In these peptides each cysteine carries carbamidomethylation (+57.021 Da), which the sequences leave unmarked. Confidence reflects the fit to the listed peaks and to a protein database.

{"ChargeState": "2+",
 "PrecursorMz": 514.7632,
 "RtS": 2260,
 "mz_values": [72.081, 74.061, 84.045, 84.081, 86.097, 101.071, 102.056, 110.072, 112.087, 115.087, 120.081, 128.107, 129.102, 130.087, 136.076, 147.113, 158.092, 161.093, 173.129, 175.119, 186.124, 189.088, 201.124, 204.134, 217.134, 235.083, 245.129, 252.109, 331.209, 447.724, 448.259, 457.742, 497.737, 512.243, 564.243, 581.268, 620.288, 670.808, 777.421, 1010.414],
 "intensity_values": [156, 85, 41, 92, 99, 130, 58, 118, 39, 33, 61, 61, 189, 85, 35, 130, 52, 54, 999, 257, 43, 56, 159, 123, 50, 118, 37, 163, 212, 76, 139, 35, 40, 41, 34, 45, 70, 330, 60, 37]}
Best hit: NHSIEPFGK (0.99)
Modifications: none; Molecular formula: C46H69N13O14; Theoretical neutral mass: 1027.5087 Da; Precursor error: +3.1 ppm; Intensity explained: 35%; Species: Caenorhabditis elegans; Measured neutral mass: 1027.512 Da; Order not fixed by the main ion series: S3-E5, P6-F7
Ion assignments:
| m/z | ion |
|---|---|
| 84.045 | Imm-E-H2O |
| 84.081 | Imm-K-NH3 |
| 86.097 | Imm-L/I |
| 102.056 | Imm-E |
| 110.072 | Imm-H |
| 120.081 | Imm-F |
| 129.102 | y1-H2O+ |
| 130.087 | y1-NH3+ |
| 147.113 | y1+ |
| 186.124 | y2-H2O+ |
| 204.134 | y2+ |
| 235.083 | b2-NH3+ |
| 252.109 | b2+ |
| 448.259 | y4+ |
| 457.742 | y8++ |
| 564.243 | b5-NH3+ |
| 581.268 | b5+ |
| 777.421 | y7+ |

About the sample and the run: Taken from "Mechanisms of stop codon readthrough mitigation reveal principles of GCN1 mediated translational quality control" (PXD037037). Species in the dataset: Caenorhabditis elegans and Homo sapiens. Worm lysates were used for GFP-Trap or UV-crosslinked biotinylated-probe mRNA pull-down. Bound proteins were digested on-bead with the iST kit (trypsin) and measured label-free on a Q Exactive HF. Digestion: trypsin. Fragmentation was carried out by HCD, with Q Exactive HF as the instrument.